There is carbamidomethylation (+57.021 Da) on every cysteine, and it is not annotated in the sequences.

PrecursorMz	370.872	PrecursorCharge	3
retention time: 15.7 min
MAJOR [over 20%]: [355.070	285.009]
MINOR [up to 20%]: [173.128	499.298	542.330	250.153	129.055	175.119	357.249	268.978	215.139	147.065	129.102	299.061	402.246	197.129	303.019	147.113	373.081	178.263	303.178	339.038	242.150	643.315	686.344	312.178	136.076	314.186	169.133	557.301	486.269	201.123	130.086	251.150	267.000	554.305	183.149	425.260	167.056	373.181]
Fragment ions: 175.119 y1 | 312.178 y2 | 373.181 b3 | 425.260 y3 | 486.269 b4 | 554.305 y4 | 557.301 b5 | 686.344 b6
Rank 1: DRTIAELHR, probable
Modifications: none
Formula: C46H79N17O15
Explained intensity: 7%
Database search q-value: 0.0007
Source protein: Calcium-binding and coiled-coil domain-containing protein 1 (Calcoco1, Q8CGU1)
Position in protein: 374-382

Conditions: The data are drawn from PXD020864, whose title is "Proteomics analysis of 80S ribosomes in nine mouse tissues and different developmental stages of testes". In terms of species, the sample is from Mus musculus. Experimental condition: material: brain; time: adult; extract: 80S ribosome (monosome) proteins. Proteolysis was carried out with trypsin. How were the spectra acquired? On Orbitrap Fusion Lumos, using HCD.